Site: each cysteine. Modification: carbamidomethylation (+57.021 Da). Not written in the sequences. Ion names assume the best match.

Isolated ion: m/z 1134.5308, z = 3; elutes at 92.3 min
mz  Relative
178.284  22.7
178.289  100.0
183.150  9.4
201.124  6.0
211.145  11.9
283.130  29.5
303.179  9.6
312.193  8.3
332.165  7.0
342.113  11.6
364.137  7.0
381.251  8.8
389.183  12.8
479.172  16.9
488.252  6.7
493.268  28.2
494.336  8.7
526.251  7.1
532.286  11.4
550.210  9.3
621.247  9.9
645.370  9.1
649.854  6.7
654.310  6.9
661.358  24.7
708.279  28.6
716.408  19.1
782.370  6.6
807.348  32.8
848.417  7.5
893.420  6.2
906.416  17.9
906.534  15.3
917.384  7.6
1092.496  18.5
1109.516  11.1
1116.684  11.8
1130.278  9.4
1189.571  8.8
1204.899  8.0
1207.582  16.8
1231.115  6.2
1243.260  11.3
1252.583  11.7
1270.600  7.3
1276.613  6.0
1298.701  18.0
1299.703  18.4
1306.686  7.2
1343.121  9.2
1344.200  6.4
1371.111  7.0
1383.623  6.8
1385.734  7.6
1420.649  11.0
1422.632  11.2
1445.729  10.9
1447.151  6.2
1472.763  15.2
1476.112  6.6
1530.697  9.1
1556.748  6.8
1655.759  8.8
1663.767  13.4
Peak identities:
m/z 283.130: y2
m/z 493.268: y4
m/z 661.358: y6
m/z 1252.583: b13
m/z 1530.697: b15
m/z 526.251: b5
m/z 654.310: b6
m/z 1383.623: b14
m/z 782.370: b8
Candidate: ADPLEQGAGDQGLMFGYATNETDVLM[+15.9949]PAPITY - very likely
Formula: C149H225N35O52S2 | Calculated monoisotopic mass: 3400.5479 Da | Mass error: +6.7 ppm | From protein: S-adenosylmethionine synthase (metK, P0A819) | Location: 110-141 | Residues the ladder does not order: A1-E5, G7-A8, G9-L13, G16-M26, P27-A28, P29-I30, T31-Y32

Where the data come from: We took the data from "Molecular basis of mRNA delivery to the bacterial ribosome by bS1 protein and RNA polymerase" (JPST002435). The sample was obtained from Escherichia coli. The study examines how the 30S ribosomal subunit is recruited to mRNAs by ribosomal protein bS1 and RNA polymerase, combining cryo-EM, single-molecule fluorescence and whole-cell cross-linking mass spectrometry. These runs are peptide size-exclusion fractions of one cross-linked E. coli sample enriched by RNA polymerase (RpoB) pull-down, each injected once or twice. Conditions of this sample: fraction: peptide SEC fraction 5. Cleavage enzyme: trypsin. Which instrument and fragmentation? Orbitrap Fusion Lumos and HCD.